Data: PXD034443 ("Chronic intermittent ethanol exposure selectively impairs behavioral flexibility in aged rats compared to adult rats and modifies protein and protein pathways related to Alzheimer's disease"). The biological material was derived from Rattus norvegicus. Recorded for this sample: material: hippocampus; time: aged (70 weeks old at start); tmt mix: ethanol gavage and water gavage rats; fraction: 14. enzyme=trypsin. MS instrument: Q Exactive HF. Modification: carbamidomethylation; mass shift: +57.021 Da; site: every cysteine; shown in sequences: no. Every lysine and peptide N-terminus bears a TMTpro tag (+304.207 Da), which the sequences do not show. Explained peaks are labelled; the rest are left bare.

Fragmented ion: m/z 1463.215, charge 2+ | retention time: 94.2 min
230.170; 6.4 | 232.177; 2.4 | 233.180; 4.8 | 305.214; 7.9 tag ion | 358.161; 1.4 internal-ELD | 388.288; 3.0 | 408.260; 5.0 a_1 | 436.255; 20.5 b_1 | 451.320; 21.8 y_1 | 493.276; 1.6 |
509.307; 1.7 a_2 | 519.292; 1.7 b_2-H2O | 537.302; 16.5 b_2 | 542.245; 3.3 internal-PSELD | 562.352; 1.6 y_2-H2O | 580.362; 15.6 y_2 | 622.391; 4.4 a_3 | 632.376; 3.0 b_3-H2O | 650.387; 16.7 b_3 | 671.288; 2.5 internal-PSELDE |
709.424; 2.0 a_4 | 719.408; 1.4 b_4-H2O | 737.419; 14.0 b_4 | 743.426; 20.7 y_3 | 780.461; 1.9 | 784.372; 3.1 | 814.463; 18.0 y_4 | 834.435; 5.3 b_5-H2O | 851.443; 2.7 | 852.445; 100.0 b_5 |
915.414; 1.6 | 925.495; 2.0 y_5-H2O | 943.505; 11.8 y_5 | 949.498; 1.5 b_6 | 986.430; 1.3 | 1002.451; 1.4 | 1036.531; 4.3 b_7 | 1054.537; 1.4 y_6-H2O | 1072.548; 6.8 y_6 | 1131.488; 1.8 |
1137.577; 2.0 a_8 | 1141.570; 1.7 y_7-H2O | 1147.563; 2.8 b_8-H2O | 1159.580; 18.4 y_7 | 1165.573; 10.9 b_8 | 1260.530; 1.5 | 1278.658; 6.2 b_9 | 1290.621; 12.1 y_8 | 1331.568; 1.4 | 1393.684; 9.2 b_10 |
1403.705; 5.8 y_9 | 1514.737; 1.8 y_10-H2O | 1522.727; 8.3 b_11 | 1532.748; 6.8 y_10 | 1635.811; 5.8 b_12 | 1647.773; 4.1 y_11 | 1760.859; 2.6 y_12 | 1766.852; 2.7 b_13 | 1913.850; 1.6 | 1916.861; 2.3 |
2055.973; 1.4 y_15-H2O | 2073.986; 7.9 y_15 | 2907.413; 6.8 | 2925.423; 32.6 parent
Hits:
1. MTLSDPSELDELMSEEAYEK (very strong)
PTMs: only the fixed ones; Chemical formula: C113[13C]14H203N23[15N]4O46S2; Monoisotopic mass: 2924.4168 Da; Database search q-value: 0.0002; Order not shown by the fragments: none